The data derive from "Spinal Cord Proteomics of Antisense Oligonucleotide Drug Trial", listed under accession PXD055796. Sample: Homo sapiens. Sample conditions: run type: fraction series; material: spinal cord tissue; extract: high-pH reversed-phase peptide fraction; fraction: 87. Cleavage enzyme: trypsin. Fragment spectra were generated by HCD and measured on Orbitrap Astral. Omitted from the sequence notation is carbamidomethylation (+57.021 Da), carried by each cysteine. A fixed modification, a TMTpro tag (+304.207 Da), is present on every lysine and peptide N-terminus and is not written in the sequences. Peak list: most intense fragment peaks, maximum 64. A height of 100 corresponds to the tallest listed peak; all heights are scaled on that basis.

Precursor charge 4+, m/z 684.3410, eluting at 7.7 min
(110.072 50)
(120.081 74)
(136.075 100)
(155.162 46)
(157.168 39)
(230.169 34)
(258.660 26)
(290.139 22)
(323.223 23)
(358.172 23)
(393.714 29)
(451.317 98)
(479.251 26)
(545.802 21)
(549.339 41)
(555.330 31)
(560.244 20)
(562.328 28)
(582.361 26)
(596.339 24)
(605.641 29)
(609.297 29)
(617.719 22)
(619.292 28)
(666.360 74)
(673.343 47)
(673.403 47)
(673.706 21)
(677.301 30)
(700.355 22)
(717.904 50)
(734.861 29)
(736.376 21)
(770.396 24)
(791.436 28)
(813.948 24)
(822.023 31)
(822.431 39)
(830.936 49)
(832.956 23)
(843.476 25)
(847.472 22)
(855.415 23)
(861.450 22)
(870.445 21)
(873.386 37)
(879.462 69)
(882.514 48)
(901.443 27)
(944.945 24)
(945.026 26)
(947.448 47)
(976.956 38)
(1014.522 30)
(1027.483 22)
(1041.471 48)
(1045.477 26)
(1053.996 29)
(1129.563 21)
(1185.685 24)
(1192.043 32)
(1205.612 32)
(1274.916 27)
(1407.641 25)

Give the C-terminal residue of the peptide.
Lysine (K)

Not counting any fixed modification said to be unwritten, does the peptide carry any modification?
No.

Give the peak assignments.
451.317 -> y1 +K | 582.361 -> y2 +M | 901.443 -> y12(2+) | 596.339 -> b2 +QY | 770.396 -> b4 +SS | 855.415 -> b11(2+) | 976.956 -> b13(2+) +NE | 1041.471 -> b14(2+) +E | 120.081 -> imm F | 136.075 -> imm Y

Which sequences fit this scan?
#1 QYSSYNFFRPDNEEAMK 0.99

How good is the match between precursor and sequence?
The computed m/z is 684.3411; the error is therefore -0.2 ppm.

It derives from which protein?
6-phosphofructo-2-kinase/fructose-2,6-bisphosphatase 3 (PFKFB3, Q16875), residues 81 to 97.

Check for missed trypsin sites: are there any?
Missed sites: 0.

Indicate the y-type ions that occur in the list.
y1, y2 and y12.